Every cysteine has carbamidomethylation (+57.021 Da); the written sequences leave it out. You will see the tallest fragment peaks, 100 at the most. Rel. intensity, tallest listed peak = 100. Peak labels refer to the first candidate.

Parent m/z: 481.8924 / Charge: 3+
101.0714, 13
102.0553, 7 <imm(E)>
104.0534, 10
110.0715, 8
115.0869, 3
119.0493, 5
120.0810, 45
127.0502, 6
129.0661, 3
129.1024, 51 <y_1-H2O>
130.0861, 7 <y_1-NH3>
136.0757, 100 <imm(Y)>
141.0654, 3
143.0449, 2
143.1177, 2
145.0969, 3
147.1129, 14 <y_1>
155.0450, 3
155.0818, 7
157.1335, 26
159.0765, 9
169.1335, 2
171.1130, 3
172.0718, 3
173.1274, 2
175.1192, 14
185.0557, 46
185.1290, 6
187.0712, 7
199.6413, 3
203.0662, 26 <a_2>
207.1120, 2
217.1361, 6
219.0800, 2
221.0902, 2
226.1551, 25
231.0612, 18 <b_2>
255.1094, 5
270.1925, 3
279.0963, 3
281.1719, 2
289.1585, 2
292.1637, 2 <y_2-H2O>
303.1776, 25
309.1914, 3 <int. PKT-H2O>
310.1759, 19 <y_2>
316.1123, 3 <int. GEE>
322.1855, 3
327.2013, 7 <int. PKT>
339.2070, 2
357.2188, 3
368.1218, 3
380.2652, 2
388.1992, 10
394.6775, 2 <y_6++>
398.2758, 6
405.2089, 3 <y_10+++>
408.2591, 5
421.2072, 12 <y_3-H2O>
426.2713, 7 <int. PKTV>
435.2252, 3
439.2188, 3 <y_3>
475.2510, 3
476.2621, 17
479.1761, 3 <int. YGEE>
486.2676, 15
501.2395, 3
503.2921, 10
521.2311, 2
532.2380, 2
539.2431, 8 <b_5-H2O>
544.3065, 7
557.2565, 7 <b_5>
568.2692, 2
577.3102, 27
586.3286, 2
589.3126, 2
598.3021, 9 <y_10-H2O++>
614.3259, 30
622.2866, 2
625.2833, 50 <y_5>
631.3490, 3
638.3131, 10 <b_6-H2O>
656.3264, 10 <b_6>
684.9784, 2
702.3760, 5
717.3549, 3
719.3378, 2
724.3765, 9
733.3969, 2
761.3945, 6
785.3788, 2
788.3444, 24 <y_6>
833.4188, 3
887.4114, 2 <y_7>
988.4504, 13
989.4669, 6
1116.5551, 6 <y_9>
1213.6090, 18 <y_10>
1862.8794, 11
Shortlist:
* DDPKTVYGEEYK | confident, 99%
Mods: none | Molecular formula: C64H94N14O24 | Precursor mass error: -0.8 ppm | Matched intensity: 44% | Bond coverage: 8 of 11 | Measured neutral mass: 1442.655 Da | Stretches of unproven order: K4-T5, G8-E9

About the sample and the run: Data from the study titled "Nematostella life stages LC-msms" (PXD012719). The origin of the sample is Nematostella vectensis. The peptides come from proteins digested with trypsin. The data come from Q Exactive. Note that fragments of known charge are reported as if singly charged.